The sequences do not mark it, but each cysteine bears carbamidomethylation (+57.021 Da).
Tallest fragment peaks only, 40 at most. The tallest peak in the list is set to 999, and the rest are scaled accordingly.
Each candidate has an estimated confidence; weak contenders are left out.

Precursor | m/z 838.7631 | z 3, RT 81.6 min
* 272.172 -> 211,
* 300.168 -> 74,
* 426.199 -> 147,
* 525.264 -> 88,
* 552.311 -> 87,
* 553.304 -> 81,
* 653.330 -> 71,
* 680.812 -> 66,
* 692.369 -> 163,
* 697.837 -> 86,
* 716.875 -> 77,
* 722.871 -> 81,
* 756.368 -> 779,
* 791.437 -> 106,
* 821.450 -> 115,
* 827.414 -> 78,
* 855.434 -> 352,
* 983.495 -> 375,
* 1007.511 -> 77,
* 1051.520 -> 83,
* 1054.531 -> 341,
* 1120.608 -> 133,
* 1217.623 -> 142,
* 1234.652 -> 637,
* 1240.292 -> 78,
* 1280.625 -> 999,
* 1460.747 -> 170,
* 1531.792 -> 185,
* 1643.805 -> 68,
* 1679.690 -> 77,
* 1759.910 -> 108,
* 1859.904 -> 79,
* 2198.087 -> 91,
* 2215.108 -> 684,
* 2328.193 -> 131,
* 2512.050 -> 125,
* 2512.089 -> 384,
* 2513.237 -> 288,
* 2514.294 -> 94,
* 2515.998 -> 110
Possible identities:
1) WILELSHQLNPEAQVGM(ox)YTLR - confident
Precursor error: -2.5 ppm; Matched intensity: 76%; Bonds covered: 11 of 20; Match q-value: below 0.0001; Precursor neutral mass: 2513.267 Da; Residues the ladder does not order: E4-L5, S6-L9, P11-E12, G16-M17, Y18-R21
Peak annotations:
  272.17 a2
  300.17 b2
  426.20 internal PEAQ
  525.26 internal PEAQV
  552.31 y4
  692.37 y6-CH4SO
  697.84 y12^2
  756.37 y6
  791.44 y7-CH4SO
  855.43 y7
  983.50 y8
  1051.52 y18^2
  1054.53 y9
  1120.61 b9
  1217.62 b10-NH3
  1234.65 b10
  1280.63 y11
  1460.75 b12
  1531.79 b13
  1859.90 y16
  2198.09 y19-NH3
  2215.11 y19
  2328.19 y20

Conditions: Protein cleavage by trypsin. Spectrometer: timsTOF Pro.